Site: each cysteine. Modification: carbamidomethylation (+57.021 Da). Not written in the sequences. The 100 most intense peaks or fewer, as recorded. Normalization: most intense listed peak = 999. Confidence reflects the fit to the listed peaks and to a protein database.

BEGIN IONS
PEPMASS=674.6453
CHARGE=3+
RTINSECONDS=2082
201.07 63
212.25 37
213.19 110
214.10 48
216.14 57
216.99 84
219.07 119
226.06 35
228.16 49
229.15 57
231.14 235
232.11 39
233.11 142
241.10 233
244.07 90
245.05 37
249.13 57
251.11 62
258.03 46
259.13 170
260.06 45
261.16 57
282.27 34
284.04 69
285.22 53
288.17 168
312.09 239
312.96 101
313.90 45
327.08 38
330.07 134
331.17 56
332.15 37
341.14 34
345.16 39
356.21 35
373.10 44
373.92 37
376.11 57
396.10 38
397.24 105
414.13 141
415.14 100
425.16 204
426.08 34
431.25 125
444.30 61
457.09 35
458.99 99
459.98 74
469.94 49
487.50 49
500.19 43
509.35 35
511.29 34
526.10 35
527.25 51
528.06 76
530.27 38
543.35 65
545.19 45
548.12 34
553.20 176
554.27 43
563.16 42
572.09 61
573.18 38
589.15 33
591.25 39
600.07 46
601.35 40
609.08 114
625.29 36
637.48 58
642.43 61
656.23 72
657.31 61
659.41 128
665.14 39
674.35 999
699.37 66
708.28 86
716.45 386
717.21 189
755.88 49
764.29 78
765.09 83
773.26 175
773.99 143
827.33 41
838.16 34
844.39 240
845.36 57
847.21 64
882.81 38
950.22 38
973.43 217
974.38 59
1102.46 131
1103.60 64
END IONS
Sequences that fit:
* EEAFLDTNEEQYQHLR - 99%
Precursor mass error: +0.7 ppm | Matched intensity: 33% | Backbone bonds with an ion: 11 of 15 | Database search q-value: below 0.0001 | Source protein: Uncharacterized protein YunG (yunG, O32136) | Position in protein: 86-101 | Precursor neutral mass: 2020.914 Da
Identified fragments:
- y_5, 716.45
- y_6, 844.39
- b_3-H2O, 312.09
- a_2, 231.14
- y_7, 973.43
- y_3, 425.16
- y_4, 553.20
- y_12(2+), 773.26
- b_2, 259.13
- y_2, 288.17
- b_3, 330.07
- y_8, 1102.46
- y_10(2+), 659.41
- y_11-NH3(2+) or y_11-H2O(2+), 708.28
- y_8 isotope, 1103.60
- y_7 isotope, 974.38
- y_6 isotope, 845.36
- y_4 isotope, 554.27
- y_6-NH3, 827.33
- y_3 isotope, 426.08

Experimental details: Source species: Bacillus subtilis subsp. subtilis NCIB 3610 = ATCC 6051 = DSM 10. Experimental condition: strain: NCIB 3610; material: pellicle biofilm cells; time: 28 h. The proteins underwent trypsin digestion. Fragmentation was carried out by HCD. Fragments were measured at unit resolution, so match them within 0.5 m/z.